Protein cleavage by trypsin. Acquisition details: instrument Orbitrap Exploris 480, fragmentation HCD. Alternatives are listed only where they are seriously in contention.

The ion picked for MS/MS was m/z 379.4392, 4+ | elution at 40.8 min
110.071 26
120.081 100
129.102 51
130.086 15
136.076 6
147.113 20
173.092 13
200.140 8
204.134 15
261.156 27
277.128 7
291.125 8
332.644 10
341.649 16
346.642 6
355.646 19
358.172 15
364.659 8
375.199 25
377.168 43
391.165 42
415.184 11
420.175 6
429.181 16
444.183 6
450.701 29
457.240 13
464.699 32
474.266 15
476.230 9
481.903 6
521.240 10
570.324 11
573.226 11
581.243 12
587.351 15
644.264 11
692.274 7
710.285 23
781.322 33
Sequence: AEDRGDHFLVNGGK, probability 0.99
Elemental formula: C64H99N21O22 | Monoisotopic mass: 1513.7274 Da | Intensity explained: 66% | Bonds covered: 9 of 13 | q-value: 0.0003 | Residues whose order the peaks leave open: E2-D6
Labelled peaks: 120.081 immonium F, 129.102 y1-H2O, 391.165 b7(2+), 781.322 b7, 464.699 b8(2+), 261.156 y3, 110.071 immonium H, 375.199 y4, 147.113 y1, 204.134 y2, 474.266 y5, 587.351 y6, 130.086 y1-NH3, 358.172 y4-NH3, 173.092 a2, 457.240 y5-NH3, 644.264 b6, 570.324 y6-NH3, 521.240 b9(2+), 444.183 internal DRGD, 481.903 y13(3+)